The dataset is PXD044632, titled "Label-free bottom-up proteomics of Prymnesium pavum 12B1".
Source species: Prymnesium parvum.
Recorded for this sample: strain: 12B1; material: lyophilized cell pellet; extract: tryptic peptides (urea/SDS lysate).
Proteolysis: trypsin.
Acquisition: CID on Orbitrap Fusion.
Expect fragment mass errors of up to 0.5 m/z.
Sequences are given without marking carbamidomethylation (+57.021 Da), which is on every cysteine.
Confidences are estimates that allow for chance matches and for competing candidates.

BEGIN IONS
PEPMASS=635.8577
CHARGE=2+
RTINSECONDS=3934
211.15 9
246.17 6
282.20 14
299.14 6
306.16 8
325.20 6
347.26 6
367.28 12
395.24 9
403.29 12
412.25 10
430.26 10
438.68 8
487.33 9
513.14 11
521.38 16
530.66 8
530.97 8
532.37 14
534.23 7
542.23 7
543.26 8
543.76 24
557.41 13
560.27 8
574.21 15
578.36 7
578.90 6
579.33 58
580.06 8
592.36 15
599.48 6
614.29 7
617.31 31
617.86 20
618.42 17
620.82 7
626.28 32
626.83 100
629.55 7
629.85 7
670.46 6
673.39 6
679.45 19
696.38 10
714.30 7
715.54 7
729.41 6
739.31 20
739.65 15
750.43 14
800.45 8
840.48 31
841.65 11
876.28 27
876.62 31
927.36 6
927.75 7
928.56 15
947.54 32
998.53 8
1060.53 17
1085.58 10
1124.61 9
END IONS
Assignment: LPLAHFASSSLK, 0.99
Elemental formula: C59H95N15O16
Backbone bonds with an ion: 9 of 11
Protein match: EF-hand domain-containing protein (AB1Y20_005069, A0AB34J298)
Measured neutral mass: 1269.701 Da
Order not shown by the fragments: S10-L11
Annotation:
347.26  y3+
521.38  y5+
592.36  y6+
739.31  y7+
876.62  y8+
438.68  y8++
947.54  y9+
1060.53  y10+
530.97  y10++
579.33  y11++
211.15  b2+
395.24  b4+
532.37  b5+
679.45  b6+
750.43  b7+
1124.61  b11+
367.28  a4+
626.83  parent-H2O++